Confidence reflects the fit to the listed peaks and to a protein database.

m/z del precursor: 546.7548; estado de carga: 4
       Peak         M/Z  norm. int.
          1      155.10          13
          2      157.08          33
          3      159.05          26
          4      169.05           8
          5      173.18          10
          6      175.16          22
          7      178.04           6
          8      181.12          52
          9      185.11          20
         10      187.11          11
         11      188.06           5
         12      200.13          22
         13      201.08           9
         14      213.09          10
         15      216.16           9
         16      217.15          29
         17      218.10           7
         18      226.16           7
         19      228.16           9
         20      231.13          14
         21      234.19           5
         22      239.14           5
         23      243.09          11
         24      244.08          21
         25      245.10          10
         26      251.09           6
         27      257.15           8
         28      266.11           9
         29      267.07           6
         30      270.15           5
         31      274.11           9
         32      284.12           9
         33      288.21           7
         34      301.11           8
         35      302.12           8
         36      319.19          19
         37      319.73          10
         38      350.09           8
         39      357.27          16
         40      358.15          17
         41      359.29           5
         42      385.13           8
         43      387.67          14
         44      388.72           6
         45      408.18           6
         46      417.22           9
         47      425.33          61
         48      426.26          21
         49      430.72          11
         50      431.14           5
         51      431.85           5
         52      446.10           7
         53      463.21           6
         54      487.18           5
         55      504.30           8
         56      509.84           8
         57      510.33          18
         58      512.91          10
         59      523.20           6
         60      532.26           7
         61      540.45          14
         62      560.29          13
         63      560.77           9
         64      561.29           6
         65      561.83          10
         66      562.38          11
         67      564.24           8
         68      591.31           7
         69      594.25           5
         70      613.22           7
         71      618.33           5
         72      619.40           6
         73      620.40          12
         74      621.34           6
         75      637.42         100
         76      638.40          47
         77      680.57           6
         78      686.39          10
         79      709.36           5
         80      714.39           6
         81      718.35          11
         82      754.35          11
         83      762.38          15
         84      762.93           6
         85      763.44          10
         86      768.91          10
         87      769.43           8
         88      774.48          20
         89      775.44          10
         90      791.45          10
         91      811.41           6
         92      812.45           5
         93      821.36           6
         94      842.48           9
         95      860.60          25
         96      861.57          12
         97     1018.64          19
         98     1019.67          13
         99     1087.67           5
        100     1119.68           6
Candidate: [+57.0215]-MGLAMGGAGGASFDRAIEMER
Confidence: outside chance, 20%
Other contenders: MGLAM[+57.0215]GGAGGASFDRAIEMER (outside chance, 10%)
The doubt is over which residue is modified.
Ions assigned under the best match:
mz,ion
157.08,y1-H2O
175.16,y1
228.16,b2-H2O
509.84,b12++
564.24,y4
618.33,b6
754.35,b16++
860.60,b10
861.57,b10 iso1
1018.64,b12

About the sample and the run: Enzymatic digestion was performed using trypsin. Fragmented by HCD. Expect fragment mass errors of up to 0.5 m/z.